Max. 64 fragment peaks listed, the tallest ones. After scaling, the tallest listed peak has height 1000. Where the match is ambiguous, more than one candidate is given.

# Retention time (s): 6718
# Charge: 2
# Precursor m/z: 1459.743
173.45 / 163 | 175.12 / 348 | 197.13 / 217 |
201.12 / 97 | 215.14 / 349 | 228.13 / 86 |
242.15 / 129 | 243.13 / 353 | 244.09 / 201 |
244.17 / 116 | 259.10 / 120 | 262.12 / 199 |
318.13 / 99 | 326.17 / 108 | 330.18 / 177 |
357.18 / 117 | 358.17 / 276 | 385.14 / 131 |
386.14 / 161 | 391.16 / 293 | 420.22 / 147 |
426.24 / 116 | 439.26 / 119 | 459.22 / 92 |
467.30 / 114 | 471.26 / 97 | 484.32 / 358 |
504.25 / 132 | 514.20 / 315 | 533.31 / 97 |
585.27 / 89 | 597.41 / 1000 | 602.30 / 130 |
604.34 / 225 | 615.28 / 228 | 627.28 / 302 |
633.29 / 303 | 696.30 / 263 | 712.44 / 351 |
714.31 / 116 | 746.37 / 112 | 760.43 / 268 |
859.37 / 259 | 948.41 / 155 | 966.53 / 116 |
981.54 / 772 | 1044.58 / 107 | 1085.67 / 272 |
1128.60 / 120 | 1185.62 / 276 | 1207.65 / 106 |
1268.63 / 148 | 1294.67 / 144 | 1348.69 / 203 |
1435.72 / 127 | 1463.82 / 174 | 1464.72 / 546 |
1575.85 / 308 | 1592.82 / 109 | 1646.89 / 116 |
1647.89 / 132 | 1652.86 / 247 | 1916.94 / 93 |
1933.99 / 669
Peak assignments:
- 175.12: y1
- 259.10: b3
- 330.18: a4
- 358.17: b4
- 420.22: y4
- 471.26: b5
- 533.31: y5
- 585.27: b6-NH3
- 602.30: b6
- 604.34: y6
- 760.43: y8
- 1044.58: y11
- 1207.65: y12
- 1294.67: y13
- 1575.85: y16
- 1646.89: y17
- 1647.89: y17 iso1
Call: GSNVIMIGDGVNDAPALSYANVGVALGSTR
Chance of being right: 90%
Other candidates: none
Modifications: none; Formula: C124H204N36O43S; Theoretical neutral mass: 2917.4604 Da; Order not fixed by the main ion series: G1-N3, I7-D13, P15-L17, A20-V22, G23-V24, G27-T29

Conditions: Sample from Fusobacterium nucleatum subsp. nucleatum ATCC 23726. The protease used was trypsin. Fragment spectra were generated by HCD and measured on Orbitrap Fusion.